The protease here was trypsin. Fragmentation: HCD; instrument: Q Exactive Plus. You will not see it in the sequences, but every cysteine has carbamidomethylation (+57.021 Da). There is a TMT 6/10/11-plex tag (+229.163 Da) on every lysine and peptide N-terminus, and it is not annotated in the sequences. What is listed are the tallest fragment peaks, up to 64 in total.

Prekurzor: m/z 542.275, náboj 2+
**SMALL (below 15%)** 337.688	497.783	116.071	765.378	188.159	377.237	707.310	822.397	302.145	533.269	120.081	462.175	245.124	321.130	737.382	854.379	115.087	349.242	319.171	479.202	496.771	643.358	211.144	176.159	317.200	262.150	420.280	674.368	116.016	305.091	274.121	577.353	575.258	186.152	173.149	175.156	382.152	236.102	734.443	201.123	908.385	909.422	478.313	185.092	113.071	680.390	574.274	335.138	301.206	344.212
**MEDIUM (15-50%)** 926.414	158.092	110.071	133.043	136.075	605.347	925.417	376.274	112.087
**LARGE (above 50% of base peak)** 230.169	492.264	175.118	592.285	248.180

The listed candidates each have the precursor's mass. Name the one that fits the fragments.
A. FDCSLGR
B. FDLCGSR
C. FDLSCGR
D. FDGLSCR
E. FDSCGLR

B fits best.

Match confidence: 0.99
Peak assignments:
230.169: whole tag
492.264: b2
175.118: y1
592.285: y5
158.092: y1-NH3
133.043: imm C(cam)
605.347: b3
112.087: imm R-NH3
765.378: b4
377.237: b1
707.310: y6
822.397: b5
302.145: y3-NH3
533.269: prec-H2O++
120.081: imm F
462.175: y4-NH3
245.124: y2-NH3
737.382: a4
349.242: a1
319.171: y3
479.202: y4
262.150: y2
305.091: internal CGS
274.121: internal LC
577.353: a3
575.258: y5-NH3
909.422: b6
574.274: y5-H2O